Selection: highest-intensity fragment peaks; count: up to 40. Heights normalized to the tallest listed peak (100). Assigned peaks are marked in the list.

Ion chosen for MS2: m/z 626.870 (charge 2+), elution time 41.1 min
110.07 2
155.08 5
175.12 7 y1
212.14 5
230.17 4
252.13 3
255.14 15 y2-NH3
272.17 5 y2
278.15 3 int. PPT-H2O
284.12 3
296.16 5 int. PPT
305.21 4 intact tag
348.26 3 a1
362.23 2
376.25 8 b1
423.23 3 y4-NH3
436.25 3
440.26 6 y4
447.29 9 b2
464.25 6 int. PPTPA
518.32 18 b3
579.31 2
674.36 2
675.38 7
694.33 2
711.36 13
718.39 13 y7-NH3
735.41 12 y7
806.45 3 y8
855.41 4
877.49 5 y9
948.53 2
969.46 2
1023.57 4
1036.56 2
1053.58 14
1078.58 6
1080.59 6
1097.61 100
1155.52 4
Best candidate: [+304.2071]-AAAPPTPAPR
Conf.: confident
Mods: a TMTpro tag on the N-terminus; Matched intensity: 39%; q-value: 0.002; Protein: Programmed cell death 6-interacting protein (Pdcd6ip, Q9WU78); Residues: 736-745; Species: Mus musculus; Peptide ends: one end was not made by the enzyme

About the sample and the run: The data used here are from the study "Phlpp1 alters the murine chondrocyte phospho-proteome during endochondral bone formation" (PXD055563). Sample: Mus musculus. Sample details: material: chondrocytes; extract: total protein (unenriched); fraction: 11. Digestion protease: trypsin. Data acquired on Orbitrap Fusion Lumos.